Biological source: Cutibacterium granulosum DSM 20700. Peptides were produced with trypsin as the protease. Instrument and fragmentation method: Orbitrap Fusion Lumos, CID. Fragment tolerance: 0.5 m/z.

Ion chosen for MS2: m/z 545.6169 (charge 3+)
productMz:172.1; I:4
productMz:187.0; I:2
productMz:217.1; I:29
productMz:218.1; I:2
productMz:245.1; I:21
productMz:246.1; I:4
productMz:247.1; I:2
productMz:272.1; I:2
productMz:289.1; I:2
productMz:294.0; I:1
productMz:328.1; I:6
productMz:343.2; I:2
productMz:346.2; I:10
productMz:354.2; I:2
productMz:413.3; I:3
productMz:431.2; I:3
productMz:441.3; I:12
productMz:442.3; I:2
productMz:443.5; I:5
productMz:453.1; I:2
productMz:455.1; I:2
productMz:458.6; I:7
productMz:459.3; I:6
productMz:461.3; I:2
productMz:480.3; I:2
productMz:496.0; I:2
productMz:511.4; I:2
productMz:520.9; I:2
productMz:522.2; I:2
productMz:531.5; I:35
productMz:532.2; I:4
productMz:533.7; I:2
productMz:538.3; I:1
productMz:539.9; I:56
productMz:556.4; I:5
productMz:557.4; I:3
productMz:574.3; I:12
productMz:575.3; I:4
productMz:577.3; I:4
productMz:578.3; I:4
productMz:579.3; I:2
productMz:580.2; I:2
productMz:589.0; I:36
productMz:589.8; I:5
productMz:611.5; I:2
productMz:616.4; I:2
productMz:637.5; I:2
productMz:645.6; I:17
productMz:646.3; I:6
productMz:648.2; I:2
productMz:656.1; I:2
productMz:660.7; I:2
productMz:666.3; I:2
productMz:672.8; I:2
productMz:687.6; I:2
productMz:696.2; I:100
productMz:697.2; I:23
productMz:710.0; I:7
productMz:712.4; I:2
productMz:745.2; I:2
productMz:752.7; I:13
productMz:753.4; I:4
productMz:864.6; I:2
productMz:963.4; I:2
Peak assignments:
ion	m/z
y3++	172.1
a2	217.1
b2	245.1
b3-H2O	328.1
y3	343.2
b3	346.2
b8-H2O++	413.3
b4-H2O	441.3
b4-H2O 13C	442.3
b4	459.3
y10++	531.5
precursor-H2O+++	539.9
b5	574.3
b5 13C	575.3
y5	577.3
y11++	589.0
y12++	645.6
y13++	696.2
y14++	752.7
Candidates, best first: {"MLTIDPTATNPHPAR": 0.99}
Modified residues: none
Elemental formula: C70H115N21O22S
Calculated mass: 1633.8246 Da
Precursor error: +2.6 ppm
Intensity explained: 73%
Backbone bonds with an ion: 7 of 14
Protein match: Dihydropteroate synthase (H641_05205, U1GF95)
Taxon: Cutibacterium granulosum
Precursor neutral mass: 1633.829 Da
Residues the ladder does not order: P6-N10, P11-H12, P13-R15